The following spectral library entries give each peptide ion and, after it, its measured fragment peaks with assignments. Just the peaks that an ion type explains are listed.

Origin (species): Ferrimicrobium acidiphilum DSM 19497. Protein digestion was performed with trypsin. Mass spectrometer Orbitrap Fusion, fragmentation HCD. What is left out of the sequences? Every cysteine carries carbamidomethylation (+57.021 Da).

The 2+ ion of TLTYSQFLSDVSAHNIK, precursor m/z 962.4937
peak 187.144 16 a2+
peak 215.139 15 b2+
peak 237.123 5 internal-TY-CO
peak 260.196 6 y2+
peak 265.120 7 internal-TY
peak 298.176 20 b3-H2O+
peak 316.187 24 b3+
peak 352.150 5 internal-TYS
peak 374.240 13 y3+
peak 461.241 15 b4-H2O+
peak 479.251 5 b4+
peak 511.300 19 y4+
peak 548.273 5 b5-H2O+
peak 566.283 6 b5+
peak 582.338 13 y5+
peak 669.370 42 y6+
peak 676.332 10 b6-H2O+
peak 679.861 5 y12++
peak 694.340 11 b6+
peak 723.374 20 y13++
peak 768.440 25 y7+
peak 796.393 9 y14-NH3++
peak 804.907 24 y14++
peak 823.400 15 b7-H2O+
peak 841.408 15 b7+
peak 846.428 7 y15-H2O++
peak 846.920 11 y15-NH3++
peak 855.432 64 y15++
peak 883.463 36 y8+
peak 936.484 15 b8-H2O+
peak 953.490 38 prec-H2O++
peak 970.496 100 y9+
peak 1083.581 80 y10+
peak 1156.559 6 b10+
peak 1230.648 99 y11+
peak 1238.600 5 b11-NH3+
peak 1341.685 19 y12-NH3+
peak 1358.709 34 y12+
peak 1428.728 5 y13-NH3+
peak 1445.738 71 y13+
peak 1550.751 9 b14+
peak 1608.799 26 y14+
peak 1709.862 17 y15+
How sure: 99%

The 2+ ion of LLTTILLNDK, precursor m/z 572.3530
peak 129.102 6 y1-H2O+
peak 147.114 5 y1+
peak 199.181 63 a2+
peak 227.176 29 b2+
peak 298.175 4 internal-LTT-H2O
peak 316.187 4 internal-LTT
peak 376.184 15 y3+
peak 411.260 6 b4-H2O+
peak 429.271 6 b4+
peak 489.268 21 y4+
peak 506.809 12 y9-H2O++
peak 524.349 6 b5-H2O+
peak 563.351 5 prec-H2O++
peak 602.353 35 y5+
peak 715.438 27 y6+
peak 816.488 25 y7+
peak 899.532 8 y8-H2O+
peak 917.533 100 y8+
peak 1030.611 9 y9+
How sure: 99%

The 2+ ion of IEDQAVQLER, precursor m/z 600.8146
peak 175.119 9 y1+
peak 200.103 1 internal-QA
peak 215.139 37 a2+
peak 227.066 2 internal-ED-H2O
peak 243.134 26 b2+
peak 244.093 6 internal-DQ
peak 245.076 2 internal-ED
peak 299.171 2 internal-QAV
peak 304.162 7 y2+
peak 315.131 5 internal-DQA
peak 355.125 7 internal-EDQ-H2O
peak 358.161 8 b3+
peak 373.136 3 internal-EDQ
peak 400.222 1 y3-NH3+
peak 413.234 3 y7-H2O++
peak 414.199 2 internal-DQAV
peak 417.246 9 y3+
peak 444.173 4 internal-EDQA
peak 486.223 3 b4+
peak 527.292 3 y4-H2O+
peak 528.280 4 y4-NH3+
peak 539.246 1 b5-H2O+
peak 540.228 1 b5-NH3+
peak 545.305 31 y4+
peak 557.257 3 b5+
peak 644.373 39 y5+
peak 698.388 1 y6-NH3+
peak 715.410 46 y6+
peak 826.439 8 y7-NH3+
peak 843.469 28 y7+
peak 941.468 7 y8-NH3+
peak 958.494 100 y8+
peak 1069.528 7 y9-H2O+
peak 1070.519 5 y9-NH3+
peak 1087.536 37 y9+
How sure: 99%

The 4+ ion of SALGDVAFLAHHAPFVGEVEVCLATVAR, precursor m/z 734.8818
peak 159.077 9 b2+
peak 246.157 9 y2+
peak 345.224 12 y3+
peak 445.247 7 y8++
peak 446.272 37 y4+
peak 517.311 78 y5+
peak 607.316 7 b18+++
peak 630.396 53 y6+
peak 767.896 8 b15++
peak 790.426 79 y7+
peak 817.432 20 b16++
peak 889.483 46 y8+
peak 910.462 71 b18++
peak 945.494 19 b10+
peak 959.993 35 b19++
peak 960.497 47 b19++ isotope
peak 1018.533 14 y9+
peak 1024.519 100 b20++
peak 1074.052 35 b21++
peak 1154.064 26 b22++
peak 1290.668 13 b13+
How sure: 99%